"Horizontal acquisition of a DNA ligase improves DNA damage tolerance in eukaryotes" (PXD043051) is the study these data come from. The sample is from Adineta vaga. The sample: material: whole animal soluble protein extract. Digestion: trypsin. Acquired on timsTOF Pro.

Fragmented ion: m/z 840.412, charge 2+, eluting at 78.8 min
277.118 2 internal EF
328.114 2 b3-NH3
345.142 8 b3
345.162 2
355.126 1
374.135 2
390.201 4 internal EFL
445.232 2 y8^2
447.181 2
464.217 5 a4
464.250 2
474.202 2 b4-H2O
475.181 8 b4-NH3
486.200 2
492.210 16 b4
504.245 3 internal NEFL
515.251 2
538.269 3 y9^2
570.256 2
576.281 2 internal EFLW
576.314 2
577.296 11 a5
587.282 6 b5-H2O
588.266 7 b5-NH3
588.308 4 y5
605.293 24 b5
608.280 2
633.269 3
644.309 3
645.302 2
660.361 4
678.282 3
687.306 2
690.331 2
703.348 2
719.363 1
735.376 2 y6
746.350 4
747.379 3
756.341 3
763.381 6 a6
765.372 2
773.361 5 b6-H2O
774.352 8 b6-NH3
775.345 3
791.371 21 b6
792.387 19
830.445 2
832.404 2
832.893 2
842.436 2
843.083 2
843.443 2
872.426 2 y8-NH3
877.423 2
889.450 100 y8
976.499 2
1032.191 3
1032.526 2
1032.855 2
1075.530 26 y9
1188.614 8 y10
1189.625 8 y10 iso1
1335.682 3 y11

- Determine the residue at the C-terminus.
  Arginine (R)

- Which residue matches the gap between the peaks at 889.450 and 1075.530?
  A residue mass of 186.079, that of tryptophan (W), matches the observed gap of 186.080.

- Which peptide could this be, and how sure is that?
  TNEFLWPGFGENIR (0.99)